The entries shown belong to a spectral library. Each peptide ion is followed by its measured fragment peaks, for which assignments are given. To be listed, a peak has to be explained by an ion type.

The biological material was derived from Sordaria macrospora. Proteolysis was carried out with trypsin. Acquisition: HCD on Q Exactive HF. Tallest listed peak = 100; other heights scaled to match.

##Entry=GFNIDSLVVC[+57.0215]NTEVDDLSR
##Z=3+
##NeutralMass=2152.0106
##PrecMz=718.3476
mass	abundance	Ion
173.129	15	int(SL-CO)
175.119	36	y1
177.103	89	a2
183.113	15	int(SL-H2O)
200.140	35	int(NI-CO)
201.124	19	int(SL)
205.098	43	b2
228.135	18	int(NI)
260.107	16	int(VC[+57.0215])
262.151	20	y2
275.081	17	int(C[+57.0215]N)
298.141	47	int(IDS-H2O)
316.152	34	int(IDS)
319.141	48	b3
375.235	58	y3
376.128	17	int(C[+57.0215]NT)
415.219	18	int(DSLV)
490.262	57	y4
605.293	60	y5
704.358	100	y6
833.401	60	y7
934.449	46	y8
1030.476	16	y9-H2O
1031.462	21	y9-NH3
1048.495	41	y9
1190.509	14	y10-H2O
1191.507	30	y10-NH3
1208.521	36	y10
1290.568	20	y11-NH3
1307.602	33	y11
END
Probability: 99%